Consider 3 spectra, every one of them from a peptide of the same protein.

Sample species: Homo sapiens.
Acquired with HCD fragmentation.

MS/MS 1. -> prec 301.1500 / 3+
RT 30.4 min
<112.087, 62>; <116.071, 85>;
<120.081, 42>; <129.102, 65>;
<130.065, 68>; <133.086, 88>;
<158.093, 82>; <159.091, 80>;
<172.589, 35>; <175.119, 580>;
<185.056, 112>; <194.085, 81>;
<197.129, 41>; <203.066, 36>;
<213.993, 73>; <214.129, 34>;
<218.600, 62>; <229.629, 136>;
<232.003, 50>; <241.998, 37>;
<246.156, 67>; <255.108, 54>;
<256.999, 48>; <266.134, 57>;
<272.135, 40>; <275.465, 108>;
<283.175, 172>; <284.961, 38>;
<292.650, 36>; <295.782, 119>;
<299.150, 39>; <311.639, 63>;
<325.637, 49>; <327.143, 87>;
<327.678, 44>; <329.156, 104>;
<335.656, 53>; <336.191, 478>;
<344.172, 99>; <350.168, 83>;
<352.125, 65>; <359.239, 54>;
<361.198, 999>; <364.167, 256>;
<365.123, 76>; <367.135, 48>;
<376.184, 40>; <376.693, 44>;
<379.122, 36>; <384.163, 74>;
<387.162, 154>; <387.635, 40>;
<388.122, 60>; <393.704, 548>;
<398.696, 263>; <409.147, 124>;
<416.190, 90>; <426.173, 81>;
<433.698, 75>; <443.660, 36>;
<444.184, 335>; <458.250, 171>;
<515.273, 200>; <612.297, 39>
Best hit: DDRGPWR [fairly high, 90%]
Peak annotations:
112.087 → Imm-R-NH3
158.093 → y1-NH3
159.091 → Imm-W
172.589 → y2-NH3^2+
175.119 → y1
194.085 → b3^2+
203.066 → a2
214.129 → internal-RG
229.629 → y3^2+
272.135 → internal-DR
327.678 → y5-NH3^2+
329.156 → internal-DRG
336.191 → y5^2+
344.172 → y2-NH3
361.198 → y2
387.162 → b3
393.704 → y6^2+
416.190 → a4
426.173 → b4-H2O
444.184 → b4
458.250 → y3
515.273 → y4

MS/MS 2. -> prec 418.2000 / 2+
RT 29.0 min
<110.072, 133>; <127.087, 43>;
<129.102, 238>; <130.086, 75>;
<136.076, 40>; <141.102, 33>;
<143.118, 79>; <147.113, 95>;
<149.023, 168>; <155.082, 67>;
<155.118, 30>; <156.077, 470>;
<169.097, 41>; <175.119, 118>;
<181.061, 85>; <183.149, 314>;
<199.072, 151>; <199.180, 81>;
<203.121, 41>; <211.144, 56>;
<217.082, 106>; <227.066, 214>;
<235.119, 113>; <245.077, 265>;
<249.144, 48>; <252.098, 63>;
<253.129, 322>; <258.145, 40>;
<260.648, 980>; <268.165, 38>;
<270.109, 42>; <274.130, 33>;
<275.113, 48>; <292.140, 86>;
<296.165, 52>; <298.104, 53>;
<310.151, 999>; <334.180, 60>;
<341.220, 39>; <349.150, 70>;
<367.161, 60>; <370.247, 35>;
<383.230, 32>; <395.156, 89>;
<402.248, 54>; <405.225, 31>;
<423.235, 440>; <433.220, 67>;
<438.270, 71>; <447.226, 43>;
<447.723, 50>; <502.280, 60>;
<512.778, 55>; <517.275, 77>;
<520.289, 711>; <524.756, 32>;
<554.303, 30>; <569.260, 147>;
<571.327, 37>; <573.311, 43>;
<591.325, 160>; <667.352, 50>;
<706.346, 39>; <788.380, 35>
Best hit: EDAPIGPH [high, 99%]
Peak annotations:
110.072 → Imm-H
127.087 → internal-GP-CO
141.102 → internal-AP-CO
155.082 → internal-GP
156.077 → y1
169.097 → internal-AP
183.149 → internal-PI-CO
211.144 → internal-PI
217.082 → a2
227.066 → b2-H2O
235.119 → y2-H2O
245.077 → b2
253.129 → y2
260.648 → y5^2+
268.165 → internal-PIG
292.140 → y3-H2O
296.165 → y6^2+
298.104 → b3-H2O
310.151 → y3
395.156 → b4-H2O
405.225 → y4-H2O
423.235 → y4
520.289 → y5
591.325 → y6
706.346 → y7

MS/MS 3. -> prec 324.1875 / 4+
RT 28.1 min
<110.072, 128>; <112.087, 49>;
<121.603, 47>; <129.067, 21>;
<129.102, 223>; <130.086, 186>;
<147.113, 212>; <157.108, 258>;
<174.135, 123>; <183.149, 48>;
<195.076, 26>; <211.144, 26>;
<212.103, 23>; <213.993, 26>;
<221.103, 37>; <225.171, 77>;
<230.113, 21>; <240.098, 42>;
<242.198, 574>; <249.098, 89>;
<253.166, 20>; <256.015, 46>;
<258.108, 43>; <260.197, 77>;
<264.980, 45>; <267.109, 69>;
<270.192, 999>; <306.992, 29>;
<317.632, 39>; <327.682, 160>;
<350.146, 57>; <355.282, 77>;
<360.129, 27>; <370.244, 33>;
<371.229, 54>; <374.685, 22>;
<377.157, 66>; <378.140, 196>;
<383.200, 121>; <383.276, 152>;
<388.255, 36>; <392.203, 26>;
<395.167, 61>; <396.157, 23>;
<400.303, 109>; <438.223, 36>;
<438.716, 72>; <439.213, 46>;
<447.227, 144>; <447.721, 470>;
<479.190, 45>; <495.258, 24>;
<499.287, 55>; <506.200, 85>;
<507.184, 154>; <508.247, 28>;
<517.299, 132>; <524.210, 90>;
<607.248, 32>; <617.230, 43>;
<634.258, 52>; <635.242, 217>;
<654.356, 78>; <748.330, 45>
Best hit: RILQEHEQIK [high, 99%]
Peak annotations:
110.072 → Imm-H
112.087 → Imm-R-NH3
129.102 → y1-H2O
130.086 → y1-NH3
147.113 → y1
230.113 → internal-QE-CO
240.098 → internal-QE-H2O
242.198 → a2
249.098 → internal-EH-H2O
253.166 → b2-NH3
258.108 → internal-QE
260.197 → y2
267.109 → internal-EH
270.192 → b2
327.682 → y5^2+
355.282 → a3
370.244 → y3-H2O
371.229 → y3-NH3
377.157 → internal-QEH-H2O
383.200 → y6-H2O^2+
383.276 → b3
388.255 → y3
392.203 → y6^2+
395.167 → internal-QEH
447.227 → y7-H2O^2+
447.721 → y7-NH3^2+
499.287 → y4-H2O
517.299 → y4
524.210 → internal-QEHE
654.356 → y5

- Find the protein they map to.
  Eukaryotic translation initiation factor 3 subunit A (EIF3A, Q14152).

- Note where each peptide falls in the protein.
  EDAPIGPH (503-510), RILQEHEQIK (623-632), DDRGPWR (1115-1121).

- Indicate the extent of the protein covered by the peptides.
  2%, that is 25 of 1382 residues.